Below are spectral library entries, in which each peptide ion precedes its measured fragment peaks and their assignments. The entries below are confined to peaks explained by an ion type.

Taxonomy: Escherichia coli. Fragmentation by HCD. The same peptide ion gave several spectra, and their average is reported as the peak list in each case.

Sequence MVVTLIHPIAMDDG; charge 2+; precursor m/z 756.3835
ion at 173.056, 5 y2-18 / ion at 173.128, 6 internal VT-28 / ion at 183.113, 4 internal VT-18 /
ion at 183.149, 5 internal PI-28 / ion at 191.066, 11 y2 / ion at 201.124, 10 internal VT /
ion at 203.066, 6 internal DD-28 / ion at 203.121, 100 a2 / ion at 211.144, 5 internal PI /
ion at 215.139, 5 internal TL / ion at 231.061, 15 internal DD / ion at 231.116, 67 b2 /
ion at 235.120, 5 internal HP / ion at 247.074, 6 internal MD / ion at 251.150, 4 internal IH /
ion at 282.181, 8 internal PIA / ion at 288.083, 4 y3-18 / ion at 306.093, 8 y3 /
ion at 330.187, 10 b3 / ion at 413.221, 8 b4-18 / ion at 465.282, 7 internal TLIH /
ion at 526.305, 6 b5-18 / ion at 528.247, 6 internal PIAMD / ion at 544.314, 5 b5 /
ion at 718.305, 21 y7 / ion at 794.459, 8 b7 / ion at 837.356, 7 y8-18 /
ion at 855.361, 9 y8 / ion at 968.446, 8 y9 / ion at 1075.630, 6 b10 /
ion at 1081.528, 7 y10 / ion at 1182.580, 17 y11 / ion at 1281.656, 19 y12
How sure: almost certain, 99%

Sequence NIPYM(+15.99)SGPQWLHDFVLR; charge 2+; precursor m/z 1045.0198
ion at 175.119, 56 y1 / ion at 200.139, 56 a2 / ion at 228.135, 25 b2 /
ion at 288.204, 15 y2 / ion at 408.159, 28 internal PYM(+15.99) / ion at 534.341, 31 y4 /
ion at 649.367, 17 y5 / ion at 727.880, 11 y12^2 / ion at 769.401, 14 y6-17 /
ion at 786.430, 44 y6 / ion at 801.400, 20 y13^2 / ion at 882.930, 9 y14^2 /
ion at 899.463, 98 y15-64^2 / ion at 922.455, 12 y15-18^2 / ion at 931.458, 100 y15^2 /
ion at 1036.026, 12 prec-18^2 / ion at 1085.584, 17 y8 / ion at 1310.698, 31 y10 /
ion at 1367.722, 26 y11 / ion at 1454.758, 29 y12 / ion at 1601.784, 9 y13 /
ion at 1602.787, 11 y13 M+1 / ion at 1797.907, 13 y15-64 / ion at 1861.918, 10 y15
How sure: almost certain, 99%

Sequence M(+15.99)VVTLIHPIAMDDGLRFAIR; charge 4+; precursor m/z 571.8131
ion at 110.072, 34 Imm-H / ion at 175.119, 8 y1 / ion at 183.114, 4 b2-64 /
ion at 183.150, 9 internal PI-28 / ion at 187.144, 5 internal TL-28 / ion at 197.128, 5 internal TL-18 /
ion at 211.144, 4 internal PI / ion at 215.139, 14 internal TL / ion at 219.117, 44 a2 /
ion at 235.116, 4 internal HP / ion at 247.111, 10 b2 / ion at 282.181, 6 b3-64 /
ion at 346.181, 5 b3 / ion at 416.762, 32 y7^2 / ion at 474.272, 20 y8^2 /
ion at 492.267, 11 y13^3 / ion at 492.601, 14 y13^3 M+1 / ion at 537.953, 20 y14^3 /
ion at 555.812, 12 prec-64^4 / ion at 556.066, 12 prec-64^4 M+1 / ion at 609.397, 6 b6-64 /
ion at 632.829, 19 y11^2 / ion at 633.328, 21 y11^2 M+1 / ion at 633.820, 5 y11^2 M+2 /
ion at 647.024, 16 y17^3 / ion at 673.388, 4 b6 / ion at 680.043, 12 y18^3 /
ion at 689.369, 13 y12^2 / ion at 729.381, 4 y13-17^2 / ion at 737.895, 100 y13^2 /
ion at 806.426, 22 y14^2 / ion at 832.514, 5 y7 / ion at 862.969, 6 y15^2
How sure: almost certain, 99%